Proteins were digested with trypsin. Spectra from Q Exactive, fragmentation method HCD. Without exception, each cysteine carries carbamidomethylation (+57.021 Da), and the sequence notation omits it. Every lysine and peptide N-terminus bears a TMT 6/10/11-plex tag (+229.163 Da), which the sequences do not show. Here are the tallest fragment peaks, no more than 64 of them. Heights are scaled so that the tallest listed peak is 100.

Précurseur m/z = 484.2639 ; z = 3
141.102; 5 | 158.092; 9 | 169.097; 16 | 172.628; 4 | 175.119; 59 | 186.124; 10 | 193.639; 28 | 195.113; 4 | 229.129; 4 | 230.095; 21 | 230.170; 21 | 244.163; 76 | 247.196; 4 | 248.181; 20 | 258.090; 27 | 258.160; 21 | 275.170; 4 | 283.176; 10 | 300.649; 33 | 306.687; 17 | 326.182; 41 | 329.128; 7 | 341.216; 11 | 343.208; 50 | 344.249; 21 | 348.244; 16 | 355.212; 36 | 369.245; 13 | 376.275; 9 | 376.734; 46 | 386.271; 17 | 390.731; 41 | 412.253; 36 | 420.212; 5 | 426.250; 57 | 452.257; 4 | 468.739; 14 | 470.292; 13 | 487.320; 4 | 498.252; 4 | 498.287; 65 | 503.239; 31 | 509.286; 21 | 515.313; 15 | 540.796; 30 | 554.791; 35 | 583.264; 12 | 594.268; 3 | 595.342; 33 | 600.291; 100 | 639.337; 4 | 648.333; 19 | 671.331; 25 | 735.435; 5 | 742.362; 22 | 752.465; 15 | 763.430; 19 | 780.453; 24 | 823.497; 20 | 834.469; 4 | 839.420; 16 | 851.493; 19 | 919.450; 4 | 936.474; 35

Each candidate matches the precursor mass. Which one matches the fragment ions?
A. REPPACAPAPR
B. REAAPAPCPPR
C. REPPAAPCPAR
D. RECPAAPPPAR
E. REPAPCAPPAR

Chosen: C (REPPAAPCPAR).

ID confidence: confident
Peaks accounted for: 175.119 y1, 343.208 y3, 503.239 y4, 600.291 y5, 300.649 y5 2+, 671.331 y6, 742.362 y7, 839.420 y8, 420.212 y8 2+, 936.474 y9, 468.739 y9 2+, 386.271 b1, 193.639 b1 2+, 515.313 b2, 258.160 b2 2+, 306.687 b3 2+, 355.212 b4 2+, 780.453 b5, 390.731 b5 2+, 851.493 b6, 426.250 b6 2+, 554.791 b8 2+, 158.092 y1-NH3, 229.129 y2-NH3, 326.182 y3-NH3, 583.264 y5-NH3, 919.450 y9-NH3, 498.287 b2-NH3, 595.342 b3-NH3, 763.430 b5-NH3, 834.469 b6-NH3, 487.320 a2, 752.465 a5, 823.497 a6, 141.102 internal PA-CO, 169.097 internal PA, 195.113 internal PP, 230.095 internal PC-CO, 258.090 internal PC, 329.128 internal APC, 594.268 internal PPAAPC, 230.170 intact tag